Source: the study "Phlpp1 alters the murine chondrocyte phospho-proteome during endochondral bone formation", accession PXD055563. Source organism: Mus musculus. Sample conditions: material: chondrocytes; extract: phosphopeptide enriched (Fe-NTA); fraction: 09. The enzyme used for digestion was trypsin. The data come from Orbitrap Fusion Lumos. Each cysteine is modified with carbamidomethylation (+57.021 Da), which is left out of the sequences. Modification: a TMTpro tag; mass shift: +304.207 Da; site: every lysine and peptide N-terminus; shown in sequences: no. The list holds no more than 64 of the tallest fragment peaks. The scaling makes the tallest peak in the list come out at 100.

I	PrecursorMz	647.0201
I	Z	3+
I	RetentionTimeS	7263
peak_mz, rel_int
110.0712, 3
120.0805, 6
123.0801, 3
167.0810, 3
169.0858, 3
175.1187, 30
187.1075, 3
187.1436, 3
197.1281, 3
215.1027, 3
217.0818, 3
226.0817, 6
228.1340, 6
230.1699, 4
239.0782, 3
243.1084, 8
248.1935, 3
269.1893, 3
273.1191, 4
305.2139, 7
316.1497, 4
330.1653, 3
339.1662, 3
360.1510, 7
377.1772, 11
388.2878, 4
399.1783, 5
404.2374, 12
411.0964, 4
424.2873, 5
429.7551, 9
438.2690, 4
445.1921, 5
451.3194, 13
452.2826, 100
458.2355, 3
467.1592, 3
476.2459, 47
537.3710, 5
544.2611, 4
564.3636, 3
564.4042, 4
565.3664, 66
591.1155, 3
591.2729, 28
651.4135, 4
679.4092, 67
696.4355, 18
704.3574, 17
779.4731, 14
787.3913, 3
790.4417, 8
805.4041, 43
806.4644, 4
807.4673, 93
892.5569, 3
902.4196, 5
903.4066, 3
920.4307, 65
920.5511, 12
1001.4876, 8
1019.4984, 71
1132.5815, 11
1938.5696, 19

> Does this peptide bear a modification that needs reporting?
No, none.

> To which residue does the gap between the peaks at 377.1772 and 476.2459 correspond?
Between the peaks lies a gap of 99.0687, matching valine (V), for which the residue mass is 99.0684.

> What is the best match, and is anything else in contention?
FINQIVDTLDVSDR (firm)

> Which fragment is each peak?
120.08 imm(F) | 175.12 y1 | 187.11 VS internal | 215.10 VD internal | 217.08 DT internal | 228.13 IN internal | 243.11 NQ internal | 273.12 y2-NH3 | 305.21 intact tag | 316.15 VDT internal | 330.17 DTL internal | 360.15 y3-NH3 | 377.18 y3 | 424.29 a1 | 445.19 DTLD internal | 452.28 b1 | 458.24 y4-H2O | 476.25 y4 | 537.37 a2 | 565.37 b2 | 591.27 y5 | 651.41 a3 | 679.41 b3 | 704.36 y6 | 779.47 a4 | 787.39 y7-H2O | 790.44 b4-NH3 | 805.40 y7 | 807.47 b4 | 892.56 a5 | 902.42 y8-H2O | 903.41 y8-NH3 | 920.43 y8 | 920.55 b5 | 1001.49 y9-H2O | 1019.50 y9 | 1132.58 y10

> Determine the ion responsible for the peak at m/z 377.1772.
Identity of m/z 377.1772: y3 - the last 3 residues (SDR), charge 1+.